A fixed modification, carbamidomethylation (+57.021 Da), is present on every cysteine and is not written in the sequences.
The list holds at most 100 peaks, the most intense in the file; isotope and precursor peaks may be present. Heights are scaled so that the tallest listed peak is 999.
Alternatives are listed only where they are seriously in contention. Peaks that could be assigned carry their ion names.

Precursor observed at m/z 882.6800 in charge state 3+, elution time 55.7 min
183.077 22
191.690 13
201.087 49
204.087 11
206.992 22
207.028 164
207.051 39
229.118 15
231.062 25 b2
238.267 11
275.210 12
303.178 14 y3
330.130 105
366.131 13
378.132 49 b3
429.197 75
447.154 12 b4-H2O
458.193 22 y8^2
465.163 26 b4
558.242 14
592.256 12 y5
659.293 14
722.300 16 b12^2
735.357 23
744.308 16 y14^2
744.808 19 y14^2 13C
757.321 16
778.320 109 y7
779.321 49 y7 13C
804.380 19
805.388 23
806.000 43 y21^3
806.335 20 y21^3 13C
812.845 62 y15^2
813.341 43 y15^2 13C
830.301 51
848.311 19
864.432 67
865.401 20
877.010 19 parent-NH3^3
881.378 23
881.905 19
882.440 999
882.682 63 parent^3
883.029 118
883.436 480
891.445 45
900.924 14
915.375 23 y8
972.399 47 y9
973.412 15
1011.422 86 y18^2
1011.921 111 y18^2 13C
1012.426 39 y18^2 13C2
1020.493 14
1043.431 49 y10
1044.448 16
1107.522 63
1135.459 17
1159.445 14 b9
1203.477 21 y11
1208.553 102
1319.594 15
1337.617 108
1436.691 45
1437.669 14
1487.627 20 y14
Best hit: DDFSCPYHHGNLCAGHGECEAGR
Probability: 99%
Not ruled out: none
Modifications: only the fixed ones
Elemental formula: C107H152N36O38S3
Explained intensity: 26%
Bond coverage: 13 of 22
Source protein: Integrin beta-8 (ITGB8, P26012)
Neutral mass: 2645.018 Da
Stretches of unproven order: P6-H8, G10-L12, G17-E18, C19-E20, A21-R23

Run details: This sample is of Homo sapiens origin. Sample details: strain: OVISE; material: cultured cells; genotype: ARID1A mutant with tet-inducible wild-type ARID1A; treatment: doxycycline (ARID1A induction); dose: 1 µg/ml; time: 96 h; medium: RPMI 1640 with 10% fetal calf serum. Proteins were subjected to digestion with trypsin. Ions fragmented via HCD.